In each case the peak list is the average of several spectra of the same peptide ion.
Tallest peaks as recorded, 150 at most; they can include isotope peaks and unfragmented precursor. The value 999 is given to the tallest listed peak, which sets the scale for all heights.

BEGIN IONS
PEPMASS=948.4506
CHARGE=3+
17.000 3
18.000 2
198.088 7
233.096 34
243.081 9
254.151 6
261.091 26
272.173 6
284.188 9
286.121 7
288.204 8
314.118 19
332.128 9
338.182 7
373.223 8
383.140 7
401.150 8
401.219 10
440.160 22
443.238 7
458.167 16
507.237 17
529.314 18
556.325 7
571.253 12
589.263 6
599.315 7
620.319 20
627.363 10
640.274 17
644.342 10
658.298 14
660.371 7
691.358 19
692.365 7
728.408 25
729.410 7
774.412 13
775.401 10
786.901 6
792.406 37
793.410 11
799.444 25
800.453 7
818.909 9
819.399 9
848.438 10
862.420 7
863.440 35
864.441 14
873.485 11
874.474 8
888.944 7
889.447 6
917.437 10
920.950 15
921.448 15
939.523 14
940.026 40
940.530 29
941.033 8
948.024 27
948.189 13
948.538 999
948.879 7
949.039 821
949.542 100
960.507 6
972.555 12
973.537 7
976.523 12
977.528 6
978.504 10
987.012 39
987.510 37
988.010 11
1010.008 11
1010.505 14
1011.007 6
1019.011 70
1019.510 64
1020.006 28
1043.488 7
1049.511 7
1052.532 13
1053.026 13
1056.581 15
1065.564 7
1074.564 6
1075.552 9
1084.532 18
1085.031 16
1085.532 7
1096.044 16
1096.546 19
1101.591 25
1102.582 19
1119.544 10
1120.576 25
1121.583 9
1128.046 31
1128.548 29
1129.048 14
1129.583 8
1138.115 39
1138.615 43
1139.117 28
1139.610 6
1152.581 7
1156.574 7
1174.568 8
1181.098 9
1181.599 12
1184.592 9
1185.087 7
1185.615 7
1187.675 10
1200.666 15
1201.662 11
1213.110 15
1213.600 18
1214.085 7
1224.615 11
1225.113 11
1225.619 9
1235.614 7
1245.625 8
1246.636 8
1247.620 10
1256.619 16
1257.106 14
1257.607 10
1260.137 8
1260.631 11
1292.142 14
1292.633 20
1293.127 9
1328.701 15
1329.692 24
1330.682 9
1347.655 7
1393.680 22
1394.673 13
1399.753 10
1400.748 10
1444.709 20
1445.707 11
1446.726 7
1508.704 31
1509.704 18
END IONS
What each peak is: 507.237 y4, 620.319 y5 +I, 691.358 y6 +A, 792.406 y7 +T, 863.440 y8 +A, 976.523 y9 +L, 1120.576 y11 +GS, 1235.614 y12 +D, 1393.680 y14 +GT, 1508.704 y15 +N[Deamidated], 818.909 y16^2+ +K, 920.950 y18^2+ +GF, 1019.011 y20^2+ +PV, 1084.532 y21^2+ +M, 1128.046 y22^2+ +S, 1184.592 y23^2+ +L, 1213.110 y24^2+ +G, 1256.619 y25^2+ +S, 1292.142 y26^2+ +A, 261.091 b2 +EM, 332.128 b3 +A, 589.263 b6 +SGL, 443.238 y4-CH4SO, 556.325 y5-CH4SO, 627.363 y6-CH4SO, 728.408 y7-CH4SO, 799.444 y8-CH4SO, 1056.581 y11-CH4SO, 1329.692 y14-CH4SO, 1444.709 y15-CH4SO, 786.901 y16-CH4SO^2+, 888.944 y18-CH4SO^2+, 987.012 y20-CH4SO^2+, 1010.008 y20-H2O^2+, 1052.532 y21-CH4SO^2+, 1096.044 y22-CH4SO^2+, 1119.544 y22-NH3^2+, 1152.581 y23-CH4SO^2+, 1181.098 y24-CH4SO^2+, 1224.615 y25-CH4SO^2+, 1247.620 y25-H2O^2+, 1260.137 y26-CH4SO^2+, 243.081 b2-H2O, 314.118 b3-H2O, 401.150 b4-H2O, 458.167 b5-H2O, 571.253 b6-H2O, 658.298 b7-H2O, 233.096 a2, 254.151 int. PVG, 401.219 int. PVGF, 529.314 int. PVGFK, 644.342 int. PVGFKN[Deamidated], 692.365 y6 13C, 729.410 y7-CH4SO 13C, 793.410 y7 13C, 800.453 y8-CH4SO 13C, 819.399 y16^2+ 13C, 864.441 y8 13C, 889.447 y18-CH4SO^2+ 13C, 921.448 y18^2+ 13C, 977.528 y9 13C, 987.510 y20-CH4SO^2+ 13C, 988.010 y20-CH4SO^2+ 13C2, 1010.505 y20-H2O^2+ 13C, 1011.007 y20-H2O^2+ 13C2, 1019.510 y20^2+ 13C, 1020.006 y20^2+ 13C2, 1053.026 y21-CH4SO^2+ 13C, 1085.031 y21^2+ 13C, 1085.532 y21^2+ 13C2, 1096.546 y22-CH4SO^2+ 13C, 1121.583 y11 13C, 1128.548 y22^2+ 13C, 1129.048 y22^2+ 13C2, 1181.599 y24-CH4SO^2+ 13C, 1185.087 y23^2+ 13C, 1213.600 y24^2+ 13C, 1214.085 y24^2+ 13C2, 1225.113 y25-CH4SO^2+ 13C, 1225.619 y25-CH4SO^2+ 13C2, 1257.106 y25^2+ 13C, 1257.607 y25^2+ 13C2, 1260.631 y26-CH4SO^2+ 13C, 1292.633 y26^2+ 13C, 1293.127 y26^2+ 13C2, 1330.682 y14-CH4SO 13C, 1394.673 y14 13C, 1445.707 y15-CH4SO 13C, 1446.726 y15-CH4SO 13C2, 1509.704 y15 13C
Peptide call: EMASGLSMPVGFKN[Deamidated]GTDGSLATAINAM[Oxidation]R - very high
PTMs: deamidation on N14 and oxidation on M27 | Calculated monoisotopic mass: 2842.3300 Da | Explained intensity: 36% | Protein: Phospho-2-dehydro-3-deoxyheptonate aldolase, Tyr-sensitive (aroF, P00888) | Species: Escherichia coli

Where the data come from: Sample organism: Escherichia coli. Fragmented by HCD.